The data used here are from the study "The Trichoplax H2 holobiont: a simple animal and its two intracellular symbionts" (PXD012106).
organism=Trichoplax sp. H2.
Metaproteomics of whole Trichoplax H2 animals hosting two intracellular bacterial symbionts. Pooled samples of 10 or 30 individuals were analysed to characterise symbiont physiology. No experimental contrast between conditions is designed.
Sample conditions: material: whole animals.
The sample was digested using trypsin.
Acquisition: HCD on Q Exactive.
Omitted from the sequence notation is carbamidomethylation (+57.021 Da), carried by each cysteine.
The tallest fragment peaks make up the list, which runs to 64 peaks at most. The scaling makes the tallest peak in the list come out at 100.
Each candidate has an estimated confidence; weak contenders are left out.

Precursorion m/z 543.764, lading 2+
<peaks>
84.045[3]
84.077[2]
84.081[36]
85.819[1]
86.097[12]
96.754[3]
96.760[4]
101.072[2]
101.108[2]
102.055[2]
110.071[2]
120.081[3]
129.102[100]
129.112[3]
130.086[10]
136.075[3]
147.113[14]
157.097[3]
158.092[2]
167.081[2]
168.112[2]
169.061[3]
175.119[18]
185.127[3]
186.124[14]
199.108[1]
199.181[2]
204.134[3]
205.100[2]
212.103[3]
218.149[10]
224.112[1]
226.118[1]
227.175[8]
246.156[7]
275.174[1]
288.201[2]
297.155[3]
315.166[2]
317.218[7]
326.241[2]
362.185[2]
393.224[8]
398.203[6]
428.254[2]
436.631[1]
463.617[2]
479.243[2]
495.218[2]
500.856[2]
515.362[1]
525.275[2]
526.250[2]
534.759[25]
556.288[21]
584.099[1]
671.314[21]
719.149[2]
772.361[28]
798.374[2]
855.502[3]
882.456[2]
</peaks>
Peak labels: 175.119 y1, 246.156 y2, 393.224 y3, 556.288 y4, 671.314 y5, 772.361 y6, 479.243 y8²⁺, 315.166 b3, 158.092 y1-NH3, 169.061 b2-H2O, 297.155 b3-H2O, 398.203 b4-H2O, 102.055 a1, 534.759 parent-H2O²⁺, 84.045 immonium E-H2O, 84.081 immonium K-NH3, 101.108 immonium K, 120.081 immonium F, 129.112 immonium R, 136.075 immonium Y
First choice: EGKTDYFAR
Chance of being right: 99%
Elemental formula: C48H71N13O16
Theoretical neutral mass: 1085.5142 Da
Matched intensity: 45%
Bonds covered: 7 of 8
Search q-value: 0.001
Protein match: Large ribosomal subunit protein uL18 (TRIADDRAFT_37180, B3RNF8)
Residues: 25-33
Order not shown by the fragments: G2-K3